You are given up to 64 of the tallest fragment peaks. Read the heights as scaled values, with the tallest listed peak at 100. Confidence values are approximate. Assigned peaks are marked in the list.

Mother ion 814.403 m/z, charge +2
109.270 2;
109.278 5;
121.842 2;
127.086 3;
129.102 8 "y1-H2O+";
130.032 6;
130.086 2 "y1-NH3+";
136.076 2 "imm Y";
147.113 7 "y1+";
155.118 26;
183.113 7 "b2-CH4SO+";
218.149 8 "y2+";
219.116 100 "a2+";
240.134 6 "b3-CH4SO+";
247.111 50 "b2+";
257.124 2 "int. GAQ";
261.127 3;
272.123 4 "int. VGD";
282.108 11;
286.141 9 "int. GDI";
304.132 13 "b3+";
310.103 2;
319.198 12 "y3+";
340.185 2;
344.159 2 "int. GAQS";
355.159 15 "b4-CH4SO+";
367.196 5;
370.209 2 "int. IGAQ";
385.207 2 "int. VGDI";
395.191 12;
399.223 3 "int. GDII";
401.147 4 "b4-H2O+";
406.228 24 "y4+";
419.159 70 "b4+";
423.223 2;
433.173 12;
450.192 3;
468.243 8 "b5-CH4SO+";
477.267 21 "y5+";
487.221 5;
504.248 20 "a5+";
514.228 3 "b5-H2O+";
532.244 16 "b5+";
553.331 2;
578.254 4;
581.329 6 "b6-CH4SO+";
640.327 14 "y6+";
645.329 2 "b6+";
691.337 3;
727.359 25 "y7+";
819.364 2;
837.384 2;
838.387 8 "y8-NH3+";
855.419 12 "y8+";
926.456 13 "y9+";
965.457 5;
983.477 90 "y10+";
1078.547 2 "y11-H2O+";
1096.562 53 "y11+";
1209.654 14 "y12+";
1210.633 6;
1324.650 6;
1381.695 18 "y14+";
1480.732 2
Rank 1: M(+15.99)VGDIIGAQSYASTAK (0.99)
Formula: C69H114N18O25S
Theoretical neutral mass: 1626.7923 Da
Explained intensity: 83%
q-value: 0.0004
Species: Sus scrofa
Neutral mass: 1626.791 Da
Residues whose order the peaks leave open: M1-V2

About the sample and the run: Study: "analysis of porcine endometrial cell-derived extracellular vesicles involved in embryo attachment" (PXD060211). The sample analysed here came from Sus scrofa domesticus. Experimental condition: strain: primary endometrial cells; material: extracellular vesicles from cell culture medium; medium: DMEM without fetal bovine serum. The digest was prepared with trypsin. Recorded on Q Exactive.